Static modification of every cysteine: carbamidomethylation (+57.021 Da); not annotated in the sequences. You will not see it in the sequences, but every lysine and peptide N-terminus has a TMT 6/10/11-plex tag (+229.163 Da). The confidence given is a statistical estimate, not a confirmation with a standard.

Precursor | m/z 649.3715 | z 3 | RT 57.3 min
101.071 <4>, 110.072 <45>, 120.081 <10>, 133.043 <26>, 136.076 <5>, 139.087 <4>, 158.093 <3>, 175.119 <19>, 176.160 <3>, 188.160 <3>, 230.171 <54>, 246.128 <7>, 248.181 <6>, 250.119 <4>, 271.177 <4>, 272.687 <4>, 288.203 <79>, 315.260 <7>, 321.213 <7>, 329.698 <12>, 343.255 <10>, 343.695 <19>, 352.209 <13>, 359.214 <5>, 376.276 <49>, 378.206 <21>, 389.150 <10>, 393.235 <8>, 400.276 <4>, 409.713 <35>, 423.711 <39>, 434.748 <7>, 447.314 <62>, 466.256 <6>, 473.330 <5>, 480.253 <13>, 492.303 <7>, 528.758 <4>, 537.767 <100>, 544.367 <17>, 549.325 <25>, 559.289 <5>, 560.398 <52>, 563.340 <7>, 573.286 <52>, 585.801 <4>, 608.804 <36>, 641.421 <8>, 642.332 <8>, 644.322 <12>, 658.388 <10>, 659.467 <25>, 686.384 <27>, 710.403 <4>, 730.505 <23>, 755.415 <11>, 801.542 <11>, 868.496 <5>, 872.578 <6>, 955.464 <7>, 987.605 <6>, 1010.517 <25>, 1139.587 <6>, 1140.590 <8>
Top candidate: YVGHCLDAAAVLAK (0.99)
PTMs: only the fixed ones | Elemental formula: C82[13C]8H146N20[15N]2O23S | Explained intensity: 65% | Bond coverage: 13 of 13 | From protein: Pyruvate dehydrogenase E1 component subunit beta (PDHB, I3IV89) | Position in protein: 246-259 | Species: Oreochromis niloticus | Order not fixed by the main ion series: none
Matched peaks:
110.072,imm. H
133.043,imm. C(cam)
136.076,imm. Y
230.171,cleaved tag
343.695,b4(2+)
376.276,y1
389.150,int. CLD
393.235,b1
423.711,b5(2+)
447.314,y2
480.253,b6(2+)
492.303,b2
528.758,b7-H2O(2+)
537.767,b7(2+)
549.325,b3
560.398,y3
573.286,b8(2+)
608.804,b9(2+)
644.322,b10(2+)
658.388,a4
659.467,y4
686.384,b4
730.505,y5
801.542,y6
872.578,y7
987.605,y8

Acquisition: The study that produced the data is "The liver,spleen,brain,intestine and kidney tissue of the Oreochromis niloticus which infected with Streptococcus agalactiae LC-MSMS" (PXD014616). The sample was obtained from Oreochromis niloticus niloticus. The sample: fraction: 5. The protein sample was treated with trypsin for digestion. Instrument = Q Exactive; fragmentation = HCD.